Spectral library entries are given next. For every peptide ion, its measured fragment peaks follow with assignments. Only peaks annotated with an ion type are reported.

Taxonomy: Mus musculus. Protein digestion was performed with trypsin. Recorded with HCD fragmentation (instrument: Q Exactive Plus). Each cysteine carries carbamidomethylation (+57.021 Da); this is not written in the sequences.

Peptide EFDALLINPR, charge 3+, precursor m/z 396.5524
612.381 : 11.5 "y(5)";
576.268 : 3.5 "b(5)";
558.254 : 2.6 "b(5)-18";
499.297 : 42.0 "y(4)";
463.181 : 5.0 "b(4)";
445.171 : 17.1 "b(4)-18";
392.143 : 7.4 "b(3)";
386.214 : 37.0 "y(3)";
374.133 : 22.6 "b(3)-18";
369.187 : 10.3 "y(3)-17";
334.140 : 4.5 "internal-FDA";
300.154 : 4.6 "internal-DAL";
272.171 : 23.3 "y(2)";
259.107 : 9.1 "b(2)-18";
255.144 : 11.1 "y(2)-17";
249.122 : 3.4 "a(2)";
228.134 : 2.5 "internal-IN";
227.175 : 2.3 "internal-LL";
199.180 : 4.9 "internal-LL-28";
187.070 : 2.9 "internal-DA";
185.128 : 3.1 "internal-AL";
175.118 : 18.6 "y(1)";
120.081 : 19.1 "imm(F)";
88.040 : 2.7 "imm(D)";
87.056 : 3.1 "imm(N)";
86.097 : 100.0 "imm(L/I)";
84.045 : 3.5 "imm(E-18)"
Confidence: confident, 99%

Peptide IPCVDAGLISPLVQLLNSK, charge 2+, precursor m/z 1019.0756
1828.000 : 14.9 "y(17) iso1";
1827.006 : 11.5 "y(17)";
1666.972 : 15.6 "y(16)";
1567.903 : 42.6 "y(15)";
1452.881 : 24.1 "y(14)";
1381.841 : 48.8 "y(13)";
1324.820 : 17.5 "y(12)";
1236.678 : 7.3 "b(12)";
1211.736 : 61.1 "y(11)";
1098.652 : 100.0 "y(10)";
1081.630 : 9.2 "y(10)-17";
1026.532 : 11.0 "b(10)";
1011.619 : 64.9 "y(9)";
1008.519 : 9.5 "b(10)-18";
994.599 : 9.7 "y(9)-17";
962.530 : 17.2 "y(18)^2+";
939.496 : 21.5 "b(9)";
826.413 : 45.7 "b(8)";
801.487 : 15.2 "y(7)";
798.418 : 21.9 "a(8)";
713.327 : 42.7 "b(7)";
702.416 : 29.3 "y(6)";
685.336 : 14.1 "a(7)";
664.438 : 7.3 "internal-PLVQLL";
656.304 : 13.1 "b(6)";
628.313 : 10.5 "a(6)";
600.243 : 13.4 "internal-PCVDAG";
585.269 : 21.7 "b(5)";
574.355 : 28.7 "y(5)";
551.358 : 10.7 "internal-PLVQL";
543.221 : 23.0 "internal-PCVDA";
472.185 : 63.3 "internal-PCVD";
470.245 : 18.9 "b(4)";
461.271 : 28.9 "y(4)";
438.271 : 12.1 "internal-PLVQ";
375.131 : 8.0 "internal-CVD";
371.174 : 37.1 "b(3)";
357.157 : 44.8 "internal-PCV";
348.188 : 28.7 "y(3)";
331.162 : 10.4 "y(3)-17";
258.090 : 41.1 "internal-PC";
242.150 : 9.7 "internal-QL";
234.144 : 13.8 "y(2)";
230.096 : 10.3 "internal-PC-28";
228.134 : 8.7 "internal-VQ";
211.144 : 25.0 "b(2)";
201.122 : 7.4 "internal-IS";
183.149 : 23.8 "a(2)";
147.113 : 8.6 "y(1)"
Confidence: confident, 99%

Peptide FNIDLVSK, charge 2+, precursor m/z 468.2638
788.449 : 6.6 "y(7)";
771.422 : 5.3 "y(7)-17";
674.407 : 12.0 "y(6)";
561.323 : 11.9 "y(5)";
473.200 : 2.3 "b(4)-17";
456.245 : 3.4 "internal-NIDL";
446.297 : 8.0 "y(4)";
343.161 : 4.7 "internal-NID";
342.202 : 6.6 "internal-IDL";
333.213 : 7.0 "y(3)";
328.187 : 2.1 "internal-DLV";
262.118 : 15.5 "b(2)";
245.092 : 7.2 "b(2)-17";
234.144 : 20.4 "y(2)";
234.123 : 3.3 "a(2)";
229.118 : 4.9 "internal-ID";
228.133 : 2.9 "internal-NI";
216.133 : 3.6 "y(2)-18";
215.139 : 4.1 "y(4)-17^2+";
201.123 : 6.2 "internal-ID-28";
147.112 : 10.6 "y(1)";
130.086 : 6.5 "y(1)-17";
129.102 : 17.0 "y(1)-18";
120.081 : 100.0 "imm(F)";
88.040 : 2.6 "imm(D)";
87.056 : 2.6 "imm(N)";
86.097 : 83.1 "imm(L/I)";
84.081 : 14.0 "imm(K-17)";
72.081 : 17.5 "imm(V)"
Confidence: confident, 99%

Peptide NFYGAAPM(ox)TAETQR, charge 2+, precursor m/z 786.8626
1311.599 : 15.4 "y(12)";
1247.600 : 24.6 "y(12)-64";
1148.534 : 32.6 "y(11)";
1091.512 : 9.5 "y(10)";
1084.535 : 45.5 "y(11)-64";
1027.509 : 9.5 "y(10)-64";
1020.477 : 23.2 "y(9)";
956.481 : 23.2 "y(9)-64";
949.438 : 91.0 "y(8)";
885.440 : 100.0 "y(8)-64";
705.349 : 11.7 "y(6)";
604.302 : 8.4 "y(5)";
553.241 : 8.2 "b(5)";
536.212 : 8.8 "b(5)-17";
533.269 : 8.1 "y(4)";
482.204 : 6.2 "b(4)";
475.223 : 27.3 "y(8)^2+";
425.180 : 31.8 "b(3)";
407.172 : 7.4 "b(3)-18";
404.224 : 8.5 "y(3)";
292.128 : 18.1 "internal-YGA";
262.118 : 32.0 "b(2)";
245.095 : 6.6 "b(2)-17";
234.123 : 70.4 "a(2)";
221.091 : 9.2 "internal-YG";
175.119 : 16.6 "y(1)";
136.075 : 32.2 "imm(Y)";
120.081 : 27.4 "imm(F)"
Confidence: confident, 99%